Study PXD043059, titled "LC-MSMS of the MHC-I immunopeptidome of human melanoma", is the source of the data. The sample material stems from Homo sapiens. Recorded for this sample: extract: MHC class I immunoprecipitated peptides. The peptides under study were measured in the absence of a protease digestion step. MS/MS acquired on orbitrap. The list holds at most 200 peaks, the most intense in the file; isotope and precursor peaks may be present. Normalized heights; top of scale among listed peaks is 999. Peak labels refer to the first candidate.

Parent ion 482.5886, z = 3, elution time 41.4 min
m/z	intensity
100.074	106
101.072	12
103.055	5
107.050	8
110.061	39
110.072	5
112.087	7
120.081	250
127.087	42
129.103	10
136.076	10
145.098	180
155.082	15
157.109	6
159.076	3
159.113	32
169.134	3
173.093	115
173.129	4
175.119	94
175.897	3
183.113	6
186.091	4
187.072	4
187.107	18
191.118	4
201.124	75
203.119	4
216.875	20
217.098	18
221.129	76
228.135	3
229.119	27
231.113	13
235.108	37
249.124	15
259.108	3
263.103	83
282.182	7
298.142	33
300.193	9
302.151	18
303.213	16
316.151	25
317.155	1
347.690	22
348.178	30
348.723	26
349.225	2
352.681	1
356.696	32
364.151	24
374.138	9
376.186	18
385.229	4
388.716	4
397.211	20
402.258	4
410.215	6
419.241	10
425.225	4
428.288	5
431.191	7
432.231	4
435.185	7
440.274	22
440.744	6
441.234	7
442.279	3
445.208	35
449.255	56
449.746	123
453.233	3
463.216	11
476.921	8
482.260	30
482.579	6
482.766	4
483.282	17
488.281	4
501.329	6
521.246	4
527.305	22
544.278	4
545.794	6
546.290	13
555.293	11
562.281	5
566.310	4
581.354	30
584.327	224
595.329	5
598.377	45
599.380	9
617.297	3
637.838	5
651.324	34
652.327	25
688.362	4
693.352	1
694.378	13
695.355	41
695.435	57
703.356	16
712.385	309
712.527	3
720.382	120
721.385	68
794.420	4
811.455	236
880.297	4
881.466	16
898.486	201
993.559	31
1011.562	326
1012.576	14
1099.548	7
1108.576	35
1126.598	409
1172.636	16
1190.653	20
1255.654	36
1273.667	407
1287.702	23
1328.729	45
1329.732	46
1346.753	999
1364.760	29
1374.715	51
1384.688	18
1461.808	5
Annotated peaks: y1 175.119 | y2 303.213 | y3 440.274 | y4 527.305 | y5 584.327 | y6 712.385 | y6²⁺ 356.696 | y7 811.455 | y8 898.486 | y8²⁺ 449.746 | y9 1011.562 | y10 1126.598 | y11 1273.667 | y11³⁺ 425.225 | y12 1374.715 | b2 173.093 | b4 435.185 | y1-H2O 157.109 | y6-H2O 694.378 | y6-NH3 695.355 | y6-H2O²⁺ 347.690 | y8-NH3 881.466 | y8-H2O²⁺ 440.744 | y8-NH3²⁺ 441.234 | y9-H2O 993.559 | y10-NH3²⁺ 555.293 | y11-H2O 1255.654 | b2-H2O 155.082 | b3-H2O 302.151 | b6-H2O 617.297 | a2 145.098 | internal-SV-CO 159.113 | internal-LS-CO 173.129 | internal-LS-H2O 183.113 | internal-SV 187.107 | internal-LS 201.124 | internal-TF-CO 221.129 | internal-VQ 228.135 | internal-DL 229.119 | internal-TF-H2O 231.113 | internal-FD-CO 235.108 | internal-TF 249.124 | internal-FD 263.103 | internal-LSV-H2O 282.182 | internal-DLS-H2O 298.142 | internal-LSV 300.193 | internal-DLS 316.151 | internal-TFD 364.151 | internal-FDL 376.186 | internal-GSHK 410.215 | internal-FDLS 463.216 | imm Q 101.072 | imm H 110.072 | imm R-NH3 112.087 | imm F 120.081 | internal-DLS isotope 317.155
Sequences that fit:
1. ATFDLSVQGSHKR 0.99
Mods: none
Monoisotopic mass: 1444.7423 Da
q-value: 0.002
Order not fixed by the main ion series: none